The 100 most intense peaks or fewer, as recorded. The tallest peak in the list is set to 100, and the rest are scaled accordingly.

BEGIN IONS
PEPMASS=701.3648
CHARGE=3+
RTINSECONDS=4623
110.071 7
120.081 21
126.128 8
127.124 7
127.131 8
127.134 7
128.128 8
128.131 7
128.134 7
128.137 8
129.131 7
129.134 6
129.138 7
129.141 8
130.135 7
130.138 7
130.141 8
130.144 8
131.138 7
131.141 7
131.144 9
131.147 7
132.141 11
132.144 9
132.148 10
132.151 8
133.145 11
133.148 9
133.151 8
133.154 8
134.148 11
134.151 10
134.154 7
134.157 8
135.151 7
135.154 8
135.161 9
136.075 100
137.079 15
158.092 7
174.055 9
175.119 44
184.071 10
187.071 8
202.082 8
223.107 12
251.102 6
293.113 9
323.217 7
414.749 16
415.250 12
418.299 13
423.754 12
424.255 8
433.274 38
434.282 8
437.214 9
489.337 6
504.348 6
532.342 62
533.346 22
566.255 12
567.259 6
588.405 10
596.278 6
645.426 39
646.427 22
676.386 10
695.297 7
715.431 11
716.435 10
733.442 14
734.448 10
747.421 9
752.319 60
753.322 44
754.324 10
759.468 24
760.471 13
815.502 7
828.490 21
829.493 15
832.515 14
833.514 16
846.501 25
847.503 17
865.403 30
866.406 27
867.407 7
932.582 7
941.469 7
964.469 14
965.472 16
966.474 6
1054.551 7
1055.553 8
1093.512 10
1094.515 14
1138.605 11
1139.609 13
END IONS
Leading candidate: (tmtpro)-QVLNSYEVLGEEFDR 0.99
Mods: a TMTpro tag on the N-terminus; Molecular formula: C87[13C]7H145N21[15N]2O31; Monoisotopic mass: 2101.0652 Da; Error: +3.5 ppm; Explained intensity: 81%; Protein match: HAUS augmin-like complex subunit 4 (HAUS4, Q9H6D7); Taxon: Homo sapiens
Marked peaks:
ion	m/z
F immonium	120.081
tag reporter	126.128
tag reporter	127.124
tag reporter	127.131
tag reporter	127.134
tag reporter	128.128
tag reporter	128.131
tag reporter	128.134
tag reporter	128.137
tag reporter	129.131
tag reporter	129.134
tag reporter	129.138
tag reporter	129.141
tag reporter	130.135
tag reporter	130.138
tag reporter	130.141
tag reporter	130.144
tag reporter	131.138
tag reporter	131.141
tag reporter	131.144
tag reporter	131.147
tag reporter	132.141
tag reporter	132.144
tag reporter	132.148
tag reporter	132.151
tag reporter	133.145
tag reporter	133.148
tag reporter	133.151
tag reporter	133.154
tag reporter	134.148
tag reporter	134.151
tag reporter	134.154
tag reporter	134.157
tag reporter	135.151
tag reporter	135.154
tag reporter	135.161
Y immonium	136.075
Y immonium isotope	137.079
y(1)-NH3	158.092
y(1)	175.119
internal NS-H2O	184.071
internal GE	187.071
internal NS	202.082
internal SY-CO	223.107
internal SY	251.102
internal YE	293.113
b(1)	433.274
y(3)	437.214
a(2)	504.348
b(2)	532.342
b(2) isotope	533.346
y(4)	566.255
y(4) isotope	567.259
b(3)	645.426
b(3) isotope	646.427
y(5)	695.297
y(6)	752.319
y(6) isotope	753.322
y(6) 2nd isotope	754.324
b(4)	759.468
b(4) isotope	760.471
b(5)-H2O	828.490
b(5)-H2O isotope	829.493
b(5)	846.501
b(5) isotope	847.503
y(7)	865.403
y(7) isotope	866.406
y(7) 2nd isotope	867.407
y(8)	964.469
y(8) isotope	965.472
y(8) 2nd isotope	966.474
y(9)	1093.512
b(7)	1138.605
b(7) isotope	1139.609

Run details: Sampled organism(s): Homo sapiens. Sample conditions: material: cells. The proteins underwent trypsin digestion. Fragmentation was carried out by HCD.